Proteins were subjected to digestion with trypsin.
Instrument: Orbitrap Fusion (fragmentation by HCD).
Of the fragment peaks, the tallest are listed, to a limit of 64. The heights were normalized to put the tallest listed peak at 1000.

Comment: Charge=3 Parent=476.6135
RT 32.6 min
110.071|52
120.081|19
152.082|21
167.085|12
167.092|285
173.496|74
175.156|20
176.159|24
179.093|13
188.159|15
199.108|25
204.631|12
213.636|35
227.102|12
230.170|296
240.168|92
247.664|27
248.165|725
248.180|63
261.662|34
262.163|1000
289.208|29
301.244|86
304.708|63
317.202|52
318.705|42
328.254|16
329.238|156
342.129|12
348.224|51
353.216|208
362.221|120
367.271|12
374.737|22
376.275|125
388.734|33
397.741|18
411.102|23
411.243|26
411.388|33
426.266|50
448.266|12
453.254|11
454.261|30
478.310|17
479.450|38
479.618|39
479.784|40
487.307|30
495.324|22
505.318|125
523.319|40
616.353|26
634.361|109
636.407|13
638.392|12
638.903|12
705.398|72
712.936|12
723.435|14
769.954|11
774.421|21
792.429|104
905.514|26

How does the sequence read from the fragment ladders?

The precursor, m/z 476.6135 with charge state 3+, has neutral mass 1426.819 Da.

Here is the y series, read from the C-terminus and starting from water plus a proton (19.018):
y1 376.275: +357.257 = K(+229.16)
y2 505.318: +129.043 = E
y3 634.361: +129.043 = E
y4 705.398: +71.037 = A
y5 792.429: +87.031 = S
y6 905.514: +113.085 = L/I
From the last y ion up to MH+: 522.31 = tentatively H + R, after taking off the terminal +229.16, order unknown

b series, read from the N-terminus, beginning at a proton (1.007):
b1 329.238: +328.231 = V with the terminal +229.16
b2 523.319: +194.081 = H(+57.02)
b3 636.407: +113.088 = L/I
b4 723.435: +87.028 = S

The peptide that matches is (tmt)-VH(cam)LSAEEK(tmt), with a calculated mass of 1426.819 Da. The masses do not tell L from I, so that choice is not read from the ladders.

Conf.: 90%
Ion assignments: 110.07 [H immonium], 230.17 [tag ion], 262.16 [b2(2+)], 301.24 [a1], 318.71 [b3(2+)], 329.24 [b1], 353.22 [b4-18(2+)], 362.22 [b4(2+)], 376.28 [y1], 388.73 [b5-18(2+)], 397.74 [b5(2+)], 487.31 [y2-18], 495.32 [a2], 505.32 [y2], 523.32 [b2], 616.35 [y3-18], 634.36 [y3], 636.41 [b3], 705.40 [y4], 723.44 [b4], 774.42 [y5-18], 792.43 [y5], 905.51 [y6]